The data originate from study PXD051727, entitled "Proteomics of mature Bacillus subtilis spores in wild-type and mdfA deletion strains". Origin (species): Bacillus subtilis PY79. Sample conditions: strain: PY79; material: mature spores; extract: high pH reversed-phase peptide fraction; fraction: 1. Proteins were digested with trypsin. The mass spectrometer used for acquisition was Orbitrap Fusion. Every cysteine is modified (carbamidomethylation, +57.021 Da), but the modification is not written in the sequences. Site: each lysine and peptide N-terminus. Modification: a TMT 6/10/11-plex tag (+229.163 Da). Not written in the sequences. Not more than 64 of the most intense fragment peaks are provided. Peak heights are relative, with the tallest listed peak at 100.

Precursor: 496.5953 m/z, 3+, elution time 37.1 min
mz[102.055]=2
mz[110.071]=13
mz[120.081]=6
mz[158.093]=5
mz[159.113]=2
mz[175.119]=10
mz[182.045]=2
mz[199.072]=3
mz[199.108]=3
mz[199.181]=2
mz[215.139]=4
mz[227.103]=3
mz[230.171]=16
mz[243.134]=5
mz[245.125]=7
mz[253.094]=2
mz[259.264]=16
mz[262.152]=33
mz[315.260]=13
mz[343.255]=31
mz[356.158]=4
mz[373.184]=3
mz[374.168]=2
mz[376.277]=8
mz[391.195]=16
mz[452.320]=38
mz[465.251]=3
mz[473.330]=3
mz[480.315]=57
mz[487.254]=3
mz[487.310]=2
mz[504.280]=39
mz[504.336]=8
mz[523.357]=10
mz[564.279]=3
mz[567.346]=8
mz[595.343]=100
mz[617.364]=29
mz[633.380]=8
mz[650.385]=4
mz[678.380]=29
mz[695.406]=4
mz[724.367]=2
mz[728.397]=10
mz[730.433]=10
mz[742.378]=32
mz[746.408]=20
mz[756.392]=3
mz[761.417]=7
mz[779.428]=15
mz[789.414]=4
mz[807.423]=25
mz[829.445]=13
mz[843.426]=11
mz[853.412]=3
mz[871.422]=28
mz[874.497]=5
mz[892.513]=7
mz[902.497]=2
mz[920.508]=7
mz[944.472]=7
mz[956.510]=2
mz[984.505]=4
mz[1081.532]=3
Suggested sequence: IHDM(ox)ELLESR
Probability: 99%
Competing matches: none close
PTMs: oxidation on M4 | Bond coverage: 9 of 9 | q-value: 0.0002 | Order not shown by the fragments: none
Peak annotations: 102.06 -> imm E; 110.07 -> imm H; 158.09 -> y1-NH3; 175.12 -> y1; 215.14 -> int(EL-CO); 230.17 -> whole tag; 243.13 -> int(EL); 245.13 -> y2-NH3; 253.09 -> int(HD); 262.15 -> y2; 315.26 -> a1; 343.26 -> b1; 373.18 -> y3-H2O; 374.17 -> y3-NH3; 391.20 -> y3; 452.32 -> a2; 480.32 -> b2; 487.25 -> y4-NH3; 504.28 -> y4; 567.35 -> a3; 595.34 -> b3; 617.36 -> y5; 678.38 -> b4-CH4SO; 724.37 -> b4-H2O; 728.40 -> y6-H2O; 742.38 -> b4; 746.41 -> y6; 807.42 -> b5-CH4SO; 829.45 -> y7-CH4SO; 843.43 -> a5; 853.41 -> b5-H2O; 871.42 -> b5; 920.51 -> b6-CH4SO; 944.47 -> y8-CH4SO; 956.51 -> a6; 984.51 -> b6; 1081.53 -> y9-CH4SO